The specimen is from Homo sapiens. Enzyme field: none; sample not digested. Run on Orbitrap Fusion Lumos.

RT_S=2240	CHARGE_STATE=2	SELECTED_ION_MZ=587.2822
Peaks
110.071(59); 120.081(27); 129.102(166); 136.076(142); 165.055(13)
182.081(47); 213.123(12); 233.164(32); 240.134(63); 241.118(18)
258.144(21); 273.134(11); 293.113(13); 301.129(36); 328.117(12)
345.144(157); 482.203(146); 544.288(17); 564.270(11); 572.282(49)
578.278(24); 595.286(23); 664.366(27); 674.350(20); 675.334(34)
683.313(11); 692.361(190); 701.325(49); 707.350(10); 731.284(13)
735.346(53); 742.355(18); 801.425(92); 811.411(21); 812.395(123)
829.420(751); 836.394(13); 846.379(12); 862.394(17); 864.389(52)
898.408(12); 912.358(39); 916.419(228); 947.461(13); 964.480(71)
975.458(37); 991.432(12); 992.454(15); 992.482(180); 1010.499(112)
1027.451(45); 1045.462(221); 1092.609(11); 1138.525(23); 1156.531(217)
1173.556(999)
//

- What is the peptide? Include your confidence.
  KESSFIHYY [99%]

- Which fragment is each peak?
  110.071 -> imm H; 120.081 -> imm F; 136.076 -> imm Y; 182.081 -> y1; 240.134 -> b2-H2O; 241.118 -> b2-NH3; 258.144 -> b2; 273.134 -> internal HY-CO; 301.129 -> internal HY; 345.144 -> y2; 482.203 -> y3; 578.278 -> precursor-H2O++; 595.286 -> y4; 664.366 -> a6; 674.350 -> b6-H2O; 675.334 -> b6-NH3; 692.361 -> b6; 742.355 -> y5; 801.425 -> a7; 811.411 -> b7-H2O; 812.395 -> b7-NH3; 829.420 -> b7; 898.408 -> y7-H2O; 916.419 -> y7; 975.458 -> b8-NH3; 992.482 -> b8; 1027.451 -> y8-H2O; 1045.462 -> y8; 1173.556 -> precursor

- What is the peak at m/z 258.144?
  The peak at m/z 258.144 is the ion b2, which here means the first 2 residues (KE), charge 1+.

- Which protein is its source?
  Sentrin-specific protease 7 (SENP7, Q9BQF6), residues 670 to 678.

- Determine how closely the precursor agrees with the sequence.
  Expected m/z 587.2824; deviation -0.3 ppm.